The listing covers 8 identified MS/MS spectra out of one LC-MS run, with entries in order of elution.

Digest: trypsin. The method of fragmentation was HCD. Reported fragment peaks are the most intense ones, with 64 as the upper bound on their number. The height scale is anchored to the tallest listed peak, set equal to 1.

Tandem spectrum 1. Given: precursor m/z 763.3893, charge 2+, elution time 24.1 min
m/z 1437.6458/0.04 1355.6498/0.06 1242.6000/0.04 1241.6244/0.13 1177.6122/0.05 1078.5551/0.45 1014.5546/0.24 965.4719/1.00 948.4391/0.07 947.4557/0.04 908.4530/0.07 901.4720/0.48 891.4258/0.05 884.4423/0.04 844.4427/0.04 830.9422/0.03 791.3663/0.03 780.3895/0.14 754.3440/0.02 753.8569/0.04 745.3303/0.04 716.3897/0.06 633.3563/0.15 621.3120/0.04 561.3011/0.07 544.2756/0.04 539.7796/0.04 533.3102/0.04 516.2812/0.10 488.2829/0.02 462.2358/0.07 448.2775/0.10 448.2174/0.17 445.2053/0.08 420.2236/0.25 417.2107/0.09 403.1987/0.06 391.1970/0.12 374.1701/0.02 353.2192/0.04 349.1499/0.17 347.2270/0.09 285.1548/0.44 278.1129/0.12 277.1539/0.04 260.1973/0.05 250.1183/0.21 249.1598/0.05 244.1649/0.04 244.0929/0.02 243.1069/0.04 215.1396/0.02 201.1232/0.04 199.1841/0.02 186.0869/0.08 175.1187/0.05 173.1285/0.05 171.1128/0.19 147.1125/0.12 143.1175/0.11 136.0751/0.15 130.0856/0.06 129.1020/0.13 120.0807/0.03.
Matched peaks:
* 129.1020 = y1-H2O
* 130.0856 = y1-NH3
* 136.0751 = immonium Y
* 143.1175 = a2
* 147.1125 = y1
* 171.1128 = b2
* 173.1285 = internal SL-CO
* 186.0869 = internal AN
* 201.1232 = internal SL
* 249.1598 = internal YL-CO
* 250.1183 = internal NY-CO
* 260.1973 = y2
* 277.1539 = internal YL
* 278.1129 = internal NY
* 285.1548 = b3
* 347.2270 = y3
* 349.1499 = internal ANY
* 391.1970 = internal NYL
* 420.2236 = a4
* 448.2174 = b4
* 448.2775 = y4
* 462.2358 = internal ANYL
* 533.3102 = a5
* 539.7796 = y10++
* 544.2756 = b5-NH3
* 561.3011 = b5
* 621.3120 = y11++
* 633.3563 = y6
* 716.3897 = y7-CH4SO
* 780.3895 = y7
* 891.4258 = y8-NH3
* 901.4720 = y9-CH4SO
* 908.4530 = y8
* 947.4557 = y9-H2O
* 948.4391 = y9-NH3
* 965.4719 = y9
* 1014.5546 = y10-CH4SO
* 1078.5551 = y10
* 1177.6122 = y11-CH4SO
* 1241.6244 = y11
* 1355.6498 = y12
Proposed sequence: VANYLGQM[+15.9949]GQTSLK (very high, 99%)
Mods: oxidation on M8
Chemical formula: C65H108N18O22S
Calculated mass: 1524.7606 Da
Order taken from the database: V1-A2, G9-Q10

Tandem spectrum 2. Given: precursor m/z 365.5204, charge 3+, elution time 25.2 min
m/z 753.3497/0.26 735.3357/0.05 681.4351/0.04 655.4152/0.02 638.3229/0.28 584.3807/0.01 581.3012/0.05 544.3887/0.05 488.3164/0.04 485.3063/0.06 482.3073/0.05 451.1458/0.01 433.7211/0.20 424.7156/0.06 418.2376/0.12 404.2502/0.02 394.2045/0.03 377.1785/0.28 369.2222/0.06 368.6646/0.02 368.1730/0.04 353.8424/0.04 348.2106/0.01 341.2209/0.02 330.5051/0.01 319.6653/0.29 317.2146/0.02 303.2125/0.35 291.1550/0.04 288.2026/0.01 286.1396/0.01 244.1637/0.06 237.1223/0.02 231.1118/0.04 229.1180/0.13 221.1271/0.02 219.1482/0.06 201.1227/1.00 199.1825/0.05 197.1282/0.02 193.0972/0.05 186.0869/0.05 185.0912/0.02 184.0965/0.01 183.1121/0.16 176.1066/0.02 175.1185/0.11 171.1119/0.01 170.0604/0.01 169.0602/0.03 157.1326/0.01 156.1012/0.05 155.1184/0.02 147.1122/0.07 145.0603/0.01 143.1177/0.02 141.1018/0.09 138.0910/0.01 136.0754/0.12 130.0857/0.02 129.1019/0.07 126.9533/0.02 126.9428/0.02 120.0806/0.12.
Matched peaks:
* 136.0754 = immonium Y
* 175.1185 = y1
* 201.1227 = a2
* 229.1180 = b2
* 286.1396 = internal LDG
* 291.1550 = y4++
* 303.2125 = y2
* 319.6653 = y5++
* 368.1730 = y6-H2O++
* 368.6646 = y6-NH3++
* 377.1785 = y6++
* 418.2376 = y3
* 424.7156 = y7-H2O++
* 433.7211 = y7++
* 451.1458 = internal DGYD
* 581.3012 = y4
* 638.3229 = y5
* 735.3357 = y6-H2O
* 753.3497 = y6
Proposed sequence: DLLDGYDKR (very high, 99%)
Mods: none
Chemical formula: C47H75N13O17
Calculated mass: 1093.5404 Da
Protein's organism: Stylophora pistillata
Order taken from the database: D1-L2

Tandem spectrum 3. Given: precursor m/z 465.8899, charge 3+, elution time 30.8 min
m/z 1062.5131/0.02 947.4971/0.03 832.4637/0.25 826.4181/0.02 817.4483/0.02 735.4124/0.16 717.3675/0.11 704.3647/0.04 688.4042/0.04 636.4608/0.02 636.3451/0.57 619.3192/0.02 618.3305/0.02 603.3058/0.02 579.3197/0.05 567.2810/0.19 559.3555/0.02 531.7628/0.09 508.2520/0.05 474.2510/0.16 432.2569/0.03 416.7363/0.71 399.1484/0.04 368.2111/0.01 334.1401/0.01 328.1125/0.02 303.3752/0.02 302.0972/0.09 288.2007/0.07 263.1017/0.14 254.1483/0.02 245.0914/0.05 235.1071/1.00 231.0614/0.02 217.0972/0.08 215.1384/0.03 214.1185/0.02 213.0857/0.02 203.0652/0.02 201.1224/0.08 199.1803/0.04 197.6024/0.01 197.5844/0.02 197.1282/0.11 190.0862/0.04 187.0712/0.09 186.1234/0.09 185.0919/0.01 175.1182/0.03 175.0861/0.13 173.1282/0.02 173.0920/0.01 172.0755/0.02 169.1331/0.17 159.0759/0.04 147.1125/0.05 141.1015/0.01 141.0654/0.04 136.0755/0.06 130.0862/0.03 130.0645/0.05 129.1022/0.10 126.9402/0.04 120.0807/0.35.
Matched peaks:
* 120.0807 = immonium F
* 129.1022 = y1-H2O
* 130.0862 = y1-NH3
* 147.1125 = y1
* 159.0759 = internal AD-CO
* 169.1331 = internal PV-CO
* 185.0919 = internal DP-CO
* 187.0712 = internal AD
* 197.1282 = internal PV
* 203.0652 = internal DD-CO
* 213.0857 = internal DP
* 231.0614 = internal DD
* 235.1071 = a2
* 245.0914 = b2-H2O
* 254.1483 = internal PVG
* 263.1017 = b2
* 302.0972 = internal ADD
* 328.1125 = internal DDP
* 334.1401 = b3
* 368.2111 = y6++
* 399.1484 = internal ADDP
* 416.7363 = y7++
* 432.2569 = y3
* 474.2510 = y8++
* 531.7628 = y9++
* 567.2810 = y10++
* 579.3197 = y4
* 618.3305 = y5-H2O
* 619.3192 = y5-NH3
* 636.3451 = y5
* 735.4124 = y6
* 832.4637 = y7
* 947.4971 = y8
* 1062.5131 = y9
Proposed sequence: DFADDPVGFREK (very high, 99%)
Mods: none
Chemical formula: C62H90N16O21
Calculated mass: 1394.6466 Da
Order taken from the database: D1-F2, R10-E11

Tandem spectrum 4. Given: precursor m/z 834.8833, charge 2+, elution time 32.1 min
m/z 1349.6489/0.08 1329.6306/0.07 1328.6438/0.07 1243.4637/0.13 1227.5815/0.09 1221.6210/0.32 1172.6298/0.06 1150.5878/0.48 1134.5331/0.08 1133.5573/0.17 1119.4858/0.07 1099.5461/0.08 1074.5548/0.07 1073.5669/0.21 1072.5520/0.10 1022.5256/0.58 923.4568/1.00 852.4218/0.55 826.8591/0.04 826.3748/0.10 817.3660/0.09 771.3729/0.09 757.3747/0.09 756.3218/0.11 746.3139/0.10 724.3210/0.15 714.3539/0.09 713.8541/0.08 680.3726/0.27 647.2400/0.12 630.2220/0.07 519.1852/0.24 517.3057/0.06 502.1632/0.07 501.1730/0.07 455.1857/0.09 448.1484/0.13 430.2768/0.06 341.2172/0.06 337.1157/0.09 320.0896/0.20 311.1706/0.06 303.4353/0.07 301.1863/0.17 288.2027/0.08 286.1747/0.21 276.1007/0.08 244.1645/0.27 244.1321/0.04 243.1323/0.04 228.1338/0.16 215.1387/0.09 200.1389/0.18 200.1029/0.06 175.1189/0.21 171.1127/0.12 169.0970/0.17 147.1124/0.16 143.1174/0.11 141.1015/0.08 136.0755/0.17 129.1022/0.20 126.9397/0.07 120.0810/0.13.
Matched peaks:
* 136.0755 = immonium Y
* 143.1174 = internal VA-CO
* 171.1127 = internal VA
* 175.1189 = y1
* 200.1029 = internal QA
* 200.1389 = internal QV-CO
* 228.1338 = internal QV
* 276.1007 = internal M[+15.9949]Q
* 288.2027 = y2
* 320.0896 = b3
* 430.2768 = y4
* 448.1484 = b4
* 455.1857 = b5-CH4SO
* 501.1730 = b5-H2O
* 502.1632 = b5-NH3
* 517.3057 = y5
* 519.1852 = b5
* 630.2220 = b6-NH3
* 647.2400 = b6
* 680.3726 = y6
* 746.3139 = b7
* 826.3748 = p-NH3++
* 852.4218 = y8
* 923.4568 = y9
* 1022.5256 = y10
* 1133.5573 = y11-NH3
* 1150.5878 = y11
* 1221.6210 = y12
Proposed sequence: DGM[+15.9949]QAQVAGDYSAALR (very high, 99%)
Mods: oxidation on M3
Chemical formula: C68H109N21O26S
Calculated mass: 1667.7573 Da
Order taken from the database: D1-M3, G9-D10

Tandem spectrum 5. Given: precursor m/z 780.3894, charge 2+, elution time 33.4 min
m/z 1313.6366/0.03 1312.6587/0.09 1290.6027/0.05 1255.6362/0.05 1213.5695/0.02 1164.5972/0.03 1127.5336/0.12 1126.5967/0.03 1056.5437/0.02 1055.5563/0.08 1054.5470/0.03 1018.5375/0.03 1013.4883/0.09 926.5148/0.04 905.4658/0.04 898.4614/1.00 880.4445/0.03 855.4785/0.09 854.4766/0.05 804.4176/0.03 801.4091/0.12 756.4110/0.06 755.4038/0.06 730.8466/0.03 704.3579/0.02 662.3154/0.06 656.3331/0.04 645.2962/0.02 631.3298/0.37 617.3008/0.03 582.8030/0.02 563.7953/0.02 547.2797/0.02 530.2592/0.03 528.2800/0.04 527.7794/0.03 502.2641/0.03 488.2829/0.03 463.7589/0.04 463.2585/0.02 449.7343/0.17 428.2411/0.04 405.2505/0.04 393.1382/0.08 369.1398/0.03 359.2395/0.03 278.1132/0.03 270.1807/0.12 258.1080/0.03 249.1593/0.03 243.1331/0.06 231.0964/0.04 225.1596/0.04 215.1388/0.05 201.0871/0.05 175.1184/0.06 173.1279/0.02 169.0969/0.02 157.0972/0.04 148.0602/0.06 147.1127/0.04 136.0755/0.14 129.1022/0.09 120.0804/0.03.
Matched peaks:
* 129.1022 = a2
* 136.0755 = immonium Y
* 157.0972 = b2
* 175.1184 = y1
* 201.0871 = internal EA
* 270.1807 = b3
* 278.1132 = internal YN
* 359.2395 = y3
* 393.1382 = internal YND
* 449.7343 = y8++
* 488.2829 = y4
* 530.2592 = b5-NH3
* 547.2797 = b5
* 662.3154 = b6
* 704.3579 = y6
* 730.8466 = y13++
* 801.4091 = y7
* 880.4445 = y8-H2O
* 898.4614 = y8
* 1013.4883 = y9
* 1127.5336 = y10
* 1290.6027 = y11
Proposed sequence: VGLYNDPPSEEALR (very high, 99%)
Mods: none
Chemical formula: C68H106N18O24
Calculated mass: 1558.7627 Da
Order taken from the database: S9-E10, A12-L13

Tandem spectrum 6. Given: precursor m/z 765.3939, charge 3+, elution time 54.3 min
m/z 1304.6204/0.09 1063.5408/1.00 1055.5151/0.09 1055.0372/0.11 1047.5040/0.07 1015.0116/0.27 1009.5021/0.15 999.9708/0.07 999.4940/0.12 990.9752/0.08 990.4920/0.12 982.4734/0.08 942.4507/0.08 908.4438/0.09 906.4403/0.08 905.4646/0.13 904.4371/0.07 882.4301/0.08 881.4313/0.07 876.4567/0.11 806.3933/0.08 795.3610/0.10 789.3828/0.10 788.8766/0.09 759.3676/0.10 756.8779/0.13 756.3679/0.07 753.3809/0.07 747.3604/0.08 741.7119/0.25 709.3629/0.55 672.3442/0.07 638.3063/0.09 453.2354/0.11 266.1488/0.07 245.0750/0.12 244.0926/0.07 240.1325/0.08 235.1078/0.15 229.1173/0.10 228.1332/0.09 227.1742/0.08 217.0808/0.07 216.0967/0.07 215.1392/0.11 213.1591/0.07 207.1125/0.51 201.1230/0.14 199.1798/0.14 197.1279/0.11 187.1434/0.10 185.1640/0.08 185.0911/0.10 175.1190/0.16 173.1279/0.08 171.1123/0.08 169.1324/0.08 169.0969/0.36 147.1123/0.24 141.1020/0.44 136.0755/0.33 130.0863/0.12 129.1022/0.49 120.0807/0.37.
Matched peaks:
* 129.1022 = y1-H2O
* 130.0863 = y1-NH3
* 141.1020 = a2
* 147.1123 = y1
* 169.0969 = b2
* 266.1488 = b3
* 453.2354 = y8++
* 709.3629 = y13++
* 741.7119 = y21+++
* 789.3828 = b8-NH3
* 806.3933 = b8
* 905.4646 = y8
* 1015.0116 = y19++
* 1055.0372 = y20-NH3++
* 1063.5408 = y20++
* 1304.6204 = y12
Proposed sequence: APPPNLTDAIANVDSRGESIEK (high, 90%)
Mods: none
Chemical formula: C97H160N28O36
Calculated mass: 2293.1550 Da
Order taken from the database: P4-D8, A11-D14, S15-E21

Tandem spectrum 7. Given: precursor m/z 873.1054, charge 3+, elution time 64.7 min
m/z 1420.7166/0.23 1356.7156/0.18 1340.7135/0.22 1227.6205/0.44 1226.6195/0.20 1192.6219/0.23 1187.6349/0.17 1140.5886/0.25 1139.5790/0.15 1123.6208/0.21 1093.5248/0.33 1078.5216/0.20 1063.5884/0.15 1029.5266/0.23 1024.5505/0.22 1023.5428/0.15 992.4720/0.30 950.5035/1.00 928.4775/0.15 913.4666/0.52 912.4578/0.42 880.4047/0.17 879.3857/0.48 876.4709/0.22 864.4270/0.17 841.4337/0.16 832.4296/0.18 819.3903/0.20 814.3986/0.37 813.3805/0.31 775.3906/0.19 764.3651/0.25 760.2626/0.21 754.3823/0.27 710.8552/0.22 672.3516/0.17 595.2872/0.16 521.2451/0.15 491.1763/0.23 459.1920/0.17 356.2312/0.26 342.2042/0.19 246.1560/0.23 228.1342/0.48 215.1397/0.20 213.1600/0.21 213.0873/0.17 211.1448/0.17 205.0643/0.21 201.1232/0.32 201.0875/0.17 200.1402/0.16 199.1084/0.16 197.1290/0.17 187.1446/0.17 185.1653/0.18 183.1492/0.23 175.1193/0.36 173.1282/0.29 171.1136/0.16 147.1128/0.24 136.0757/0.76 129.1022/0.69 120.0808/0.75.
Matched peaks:
* 120.0808 = b3-H2O++
* 136.0757 = immonium Y
* 175.1193 = y1
* 200.1402 = b2
* 228.1342 = internal AGV
* 246.1560 = y2
* 356.2312 = b4
* 521.2451 = internal PYM[+15.9949]L
* 672.3516 = b13-H2O++
* 754.3823 = b14-NH3++
* 764.3651 = y6
* 876.4709 = b8
* 879.3857 = y7
* 928.4775 = y8-CH4SO
* 992.4720 = y8
* 1029.5266 = y9-CH4SO
* 1093.5248 = y9
* 1187.6349 = b11
Proposed sequence: KAGVPYM[+15.9949]LPTLSSYTLDEM[+15.9949]LEAR (high, 90%)
Mods: oxidation on M7 and oxidation on M19
Chemical formula: C115H185N27O38S2
Calculated mass: 2616.2815 Da
Order taken from the database: K1-A2, G3-V4, P5-L8, P9-L11, S12-Y14, E18-E21

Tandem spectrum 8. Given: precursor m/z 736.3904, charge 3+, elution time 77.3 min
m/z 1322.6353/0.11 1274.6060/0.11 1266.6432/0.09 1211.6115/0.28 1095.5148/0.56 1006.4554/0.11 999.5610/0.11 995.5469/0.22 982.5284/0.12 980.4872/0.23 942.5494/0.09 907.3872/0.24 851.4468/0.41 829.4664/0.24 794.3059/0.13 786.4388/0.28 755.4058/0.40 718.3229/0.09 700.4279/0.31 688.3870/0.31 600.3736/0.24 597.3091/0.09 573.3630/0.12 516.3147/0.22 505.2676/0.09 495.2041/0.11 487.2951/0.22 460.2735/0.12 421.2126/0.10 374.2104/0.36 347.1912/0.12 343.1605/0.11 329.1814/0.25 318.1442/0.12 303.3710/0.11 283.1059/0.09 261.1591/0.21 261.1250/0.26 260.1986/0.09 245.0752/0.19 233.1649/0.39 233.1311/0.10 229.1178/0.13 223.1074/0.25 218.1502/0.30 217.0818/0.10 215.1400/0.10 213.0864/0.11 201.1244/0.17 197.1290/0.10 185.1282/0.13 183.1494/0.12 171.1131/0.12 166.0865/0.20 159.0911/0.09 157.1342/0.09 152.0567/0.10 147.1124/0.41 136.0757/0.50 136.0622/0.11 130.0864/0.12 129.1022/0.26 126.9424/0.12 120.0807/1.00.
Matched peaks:
* 129.1022 = y1-H2O
* 130.0864 = y1-NH3
* 136.0757 = immonium Y
* 147.1124 = y1
* 171.1131 = internal LG
* 197.1290 = b2-CH4SO
* 201.1244 = y2-NH3
* 217.0818 = internal DE-CO
* 218.1502 = y2
* 229.1178 = internal EV
* 233.1311 = a2
* 245.0752 = internal DE
* 261.1250 = b2
* 329.1814 = y3-H2O
* 343.1605 = internal GEVG
* 347.1912 = y3
* 374.2104 = b3
* 460.2735 = y4
* 487.2951 = b4
* 505.2676 = internal YDLI
* 573.3630 = y5
* 600.3736 = b5
* 688.3870 = y6
* 786.4388 = b7
* 851.4468 = y7
* 980.4872 = y8
* 999.5610 = b10
* 1095.5148 = y9
* 1322.6353 = y12
Proposed sequence: M[+15.9949]LLLLGEVGGLDEYDLIEAK (very high, 99%)
Mods: oxidation on M1
Chemical formula: C99H163N21O33S
Calculated mass: 2206.1443 Da
Order taken from the database: M1-L2, G6-E7